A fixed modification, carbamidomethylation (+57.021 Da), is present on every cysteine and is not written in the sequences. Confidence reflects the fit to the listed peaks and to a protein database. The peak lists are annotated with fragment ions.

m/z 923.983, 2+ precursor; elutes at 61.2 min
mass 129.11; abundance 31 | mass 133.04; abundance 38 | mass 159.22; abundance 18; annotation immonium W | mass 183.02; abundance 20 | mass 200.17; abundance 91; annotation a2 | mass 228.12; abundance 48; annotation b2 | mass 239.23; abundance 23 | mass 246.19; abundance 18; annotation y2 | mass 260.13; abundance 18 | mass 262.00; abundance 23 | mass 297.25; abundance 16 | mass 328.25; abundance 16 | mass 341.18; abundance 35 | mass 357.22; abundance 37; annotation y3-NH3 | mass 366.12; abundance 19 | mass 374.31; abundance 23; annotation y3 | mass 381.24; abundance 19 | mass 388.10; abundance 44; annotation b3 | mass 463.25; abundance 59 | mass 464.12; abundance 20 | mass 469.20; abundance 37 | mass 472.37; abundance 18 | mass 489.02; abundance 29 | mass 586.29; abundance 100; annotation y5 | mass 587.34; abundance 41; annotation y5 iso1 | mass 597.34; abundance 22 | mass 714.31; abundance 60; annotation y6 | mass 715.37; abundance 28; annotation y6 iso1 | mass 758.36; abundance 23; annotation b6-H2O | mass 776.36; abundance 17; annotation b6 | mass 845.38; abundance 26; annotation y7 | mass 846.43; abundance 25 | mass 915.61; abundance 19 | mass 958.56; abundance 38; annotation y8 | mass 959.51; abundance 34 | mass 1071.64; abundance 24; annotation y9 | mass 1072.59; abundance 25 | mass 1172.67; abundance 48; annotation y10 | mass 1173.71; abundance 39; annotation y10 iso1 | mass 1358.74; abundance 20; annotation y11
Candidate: NLCTWTILMKPDQKV
Match probability: 99%
Also possible: nothing close
Mods: only the fixed ones
Intensity explained: 58%
Backbone bonds with an ion: 11 of 14
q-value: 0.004
Residues whose order the peaks leave open: N1-L2, P11-D12, K14-V15

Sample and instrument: The analysed material came from Sus scrofa domesticus. Conditions of this sample: strain: Duroc; material: seminal plasma extracellular vesicles; method: nano-LC C18, Orbitrap Fusion Lumos, positive mode, data-dependent acquisition. The proteins underwent trypsin digestion. Fragmentation method: HCD. MS2 resolution: low (0.5 m/z tolerance).